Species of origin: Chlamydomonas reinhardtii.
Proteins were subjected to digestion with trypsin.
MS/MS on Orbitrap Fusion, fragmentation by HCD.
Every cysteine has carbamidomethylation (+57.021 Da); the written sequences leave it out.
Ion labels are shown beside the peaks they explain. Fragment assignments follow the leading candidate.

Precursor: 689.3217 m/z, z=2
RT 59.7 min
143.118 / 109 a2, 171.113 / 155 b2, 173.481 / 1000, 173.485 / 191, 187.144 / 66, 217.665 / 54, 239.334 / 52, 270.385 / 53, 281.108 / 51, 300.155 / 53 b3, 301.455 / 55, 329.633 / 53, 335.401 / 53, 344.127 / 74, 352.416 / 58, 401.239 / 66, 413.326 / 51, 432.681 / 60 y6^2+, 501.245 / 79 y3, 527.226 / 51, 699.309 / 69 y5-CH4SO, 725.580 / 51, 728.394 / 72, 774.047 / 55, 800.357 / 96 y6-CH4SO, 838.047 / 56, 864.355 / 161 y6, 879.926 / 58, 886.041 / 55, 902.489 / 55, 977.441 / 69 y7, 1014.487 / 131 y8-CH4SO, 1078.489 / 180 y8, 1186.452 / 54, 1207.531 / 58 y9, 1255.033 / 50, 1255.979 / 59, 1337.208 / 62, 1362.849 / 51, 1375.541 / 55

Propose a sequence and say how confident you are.
VAETLTM[Oxidation]DYYR, 99%

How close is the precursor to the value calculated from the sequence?
m/z calculated: 689.3214. Resulting error: +0.5 ppm.

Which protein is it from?
UDP-glucuronate decarboxylase (CHLRE_03g169400v5, A8IEW6), residues 167 to 177.